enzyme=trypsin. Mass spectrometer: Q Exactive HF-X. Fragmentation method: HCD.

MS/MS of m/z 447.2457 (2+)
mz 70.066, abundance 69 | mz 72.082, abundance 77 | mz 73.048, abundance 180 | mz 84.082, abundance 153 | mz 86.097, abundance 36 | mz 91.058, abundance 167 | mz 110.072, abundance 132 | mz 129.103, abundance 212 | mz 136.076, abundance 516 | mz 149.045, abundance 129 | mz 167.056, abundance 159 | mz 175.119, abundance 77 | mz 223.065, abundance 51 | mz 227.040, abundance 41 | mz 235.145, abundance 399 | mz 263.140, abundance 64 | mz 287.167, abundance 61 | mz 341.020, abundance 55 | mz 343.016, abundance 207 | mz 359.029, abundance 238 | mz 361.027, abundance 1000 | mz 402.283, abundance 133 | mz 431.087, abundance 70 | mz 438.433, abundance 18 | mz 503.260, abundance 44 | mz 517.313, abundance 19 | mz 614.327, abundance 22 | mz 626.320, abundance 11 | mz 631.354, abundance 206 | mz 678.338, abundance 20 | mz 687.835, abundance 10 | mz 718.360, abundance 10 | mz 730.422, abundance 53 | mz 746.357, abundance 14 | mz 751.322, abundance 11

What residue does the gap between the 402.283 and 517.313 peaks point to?
gap=115.030; residue=aspartate (D); residue mass=115.027

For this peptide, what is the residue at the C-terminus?
Lysine, symbol K.

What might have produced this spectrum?
1. YVNDVRK (confidence 98%)

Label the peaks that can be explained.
[(72.082, "immonium V"), (84.082, "immonium K-NH3"), (129.103, "y_1-H2O"), (136.076, "immonium Y"), (235.145, "a_2"), (263.140, "b_2"), (402.283, "y_3"), (517.313, "y_4"), (614.327, "y_5-NH3"), (631.354, "y_5"), (730.422, "y_6")]

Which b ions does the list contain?
b2.

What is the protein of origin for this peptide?
DNA (cytosine-5)-methyltransferase 3B (Dnmt3b, O88509), residues 630 to 636.

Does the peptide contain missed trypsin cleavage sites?
1, C-terminal to R6.